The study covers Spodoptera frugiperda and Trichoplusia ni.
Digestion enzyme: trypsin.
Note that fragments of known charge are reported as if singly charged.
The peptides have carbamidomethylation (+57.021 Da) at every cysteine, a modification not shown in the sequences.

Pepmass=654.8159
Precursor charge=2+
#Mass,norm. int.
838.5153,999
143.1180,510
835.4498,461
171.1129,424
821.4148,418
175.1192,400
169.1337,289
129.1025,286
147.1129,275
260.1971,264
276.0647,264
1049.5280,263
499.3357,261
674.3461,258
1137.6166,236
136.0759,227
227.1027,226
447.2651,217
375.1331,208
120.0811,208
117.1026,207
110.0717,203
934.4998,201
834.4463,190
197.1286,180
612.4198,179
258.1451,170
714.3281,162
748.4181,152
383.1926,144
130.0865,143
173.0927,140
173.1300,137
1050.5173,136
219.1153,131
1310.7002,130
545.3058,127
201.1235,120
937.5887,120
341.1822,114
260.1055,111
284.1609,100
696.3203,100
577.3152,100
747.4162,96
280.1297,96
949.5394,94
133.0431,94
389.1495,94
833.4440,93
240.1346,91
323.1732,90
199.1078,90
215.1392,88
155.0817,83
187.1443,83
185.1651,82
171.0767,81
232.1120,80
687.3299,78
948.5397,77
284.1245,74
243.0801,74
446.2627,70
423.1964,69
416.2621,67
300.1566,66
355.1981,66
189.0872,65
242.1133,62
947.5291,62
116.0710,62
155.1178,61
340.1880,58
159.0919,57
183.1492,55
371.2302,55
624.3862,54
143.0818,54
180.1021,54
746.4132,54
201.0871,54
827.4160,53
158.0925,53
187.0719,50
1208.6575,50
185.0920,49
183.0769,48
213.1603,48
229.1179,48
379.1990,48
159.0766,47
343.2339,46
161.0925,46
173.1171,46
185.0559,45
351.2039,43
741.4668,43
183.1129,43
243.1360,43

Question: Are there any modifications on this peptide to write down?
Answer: Nope.

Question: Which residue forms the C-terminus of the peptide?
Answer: R = arginine.

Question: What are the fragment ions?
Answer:
- y1, 175.1192
- y3, 416.2621
- y4, 545.3058
- y5, 674.3461
- y6, 821.4148
- y7, 934.4998
- y8, 1049.5280
- b2, 260.1055
- b3, 375.1331
- y1-NH3, 158.0925
- a2, 232.1120
- imm(F), 120.0811
- imm(C(cam)), 133.0431

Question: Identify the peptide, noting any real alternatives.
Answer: VCDLFEEQLR
Confidence in the match: confident

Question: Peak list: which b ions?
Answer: b2 and b3.

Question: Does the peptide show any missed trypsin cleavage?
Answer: It has none.